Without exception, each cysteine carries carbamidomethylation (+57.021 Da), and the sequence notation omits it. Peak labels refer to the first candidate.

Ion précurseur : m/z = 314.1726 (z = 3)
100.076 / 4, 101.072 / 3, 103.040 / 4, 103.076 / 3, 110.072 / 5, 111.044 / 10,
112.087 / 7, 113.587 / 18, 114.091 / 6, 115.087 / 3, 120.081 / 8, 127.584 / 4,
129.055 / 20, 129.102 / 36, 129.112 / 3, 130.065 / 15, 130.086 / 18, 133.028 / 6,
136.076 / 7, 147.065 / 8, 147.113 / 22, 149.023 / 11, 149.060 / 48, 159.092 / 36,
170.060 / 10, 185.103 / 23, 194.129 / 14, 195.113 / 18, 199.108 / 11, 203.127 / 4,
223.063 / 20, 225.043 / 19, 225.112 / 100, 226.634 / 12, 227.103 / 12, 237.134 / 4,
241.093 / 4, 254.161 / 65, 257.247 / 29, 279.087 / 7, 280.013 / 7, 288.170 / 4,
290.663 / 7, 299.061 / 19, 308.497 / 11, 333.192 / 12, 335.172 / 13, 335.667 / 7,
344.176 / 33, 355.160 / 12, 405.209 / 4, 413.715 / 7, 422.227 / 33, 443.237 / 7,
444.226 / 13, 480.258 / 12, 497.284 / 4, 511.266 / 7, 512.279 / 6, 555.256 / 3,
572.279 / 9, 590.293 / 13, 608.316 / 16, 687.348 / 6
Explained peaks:
* 254.16 = b2
* 129.10 = y1-H2O
* 159.09 = imm W
* 422.23 = y6 2+
* 344.18 = y5 2+
* 147.11 = y1
* 130.09 = y1-NH3
* 608.32 = b5
* 444.23 = y3-NH3
* 590.29 = y4
* 335.17 = y5-H2O 2+
* 333.19 = y2
* 355.16 = internal-PEQ
* 480.26 = b4
* 308.50 = prec-NH3 3+
* 572.28 = y4-H2O
* 413.72 = y6-NH3 2+
* 335.67 = y5-NH3 2+
* 443.24 = y3-H2O
* 511.27 = internal-RPEQ
* 112.09 = imm R-NH3
* 687.35 = y5
* 237.13 = b2-NH3
* 127.58 = b2 2+
* 101.07 = imm Q
Sequence: PRPEQWK
Confidence in the match: confident, 99%
Formula: C43H65N13O11 | Monoisotopic mass: 939.4926 Da | Mass error: +3.5 ppm

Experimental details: The sample derives from Homo sapiens. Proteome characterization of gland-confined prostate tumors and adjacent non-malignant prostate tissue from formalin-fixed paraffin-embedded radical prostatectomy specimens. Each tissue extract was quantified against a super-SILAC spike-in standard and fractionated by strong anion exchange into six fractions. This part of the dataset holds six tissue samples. Conditions of this sample: material: FFPE prostate tissue; extract: whole cell protein extract; method: super-SILAC spike-in, SAX fractionation, Q Exactive. Fragmented by HCD.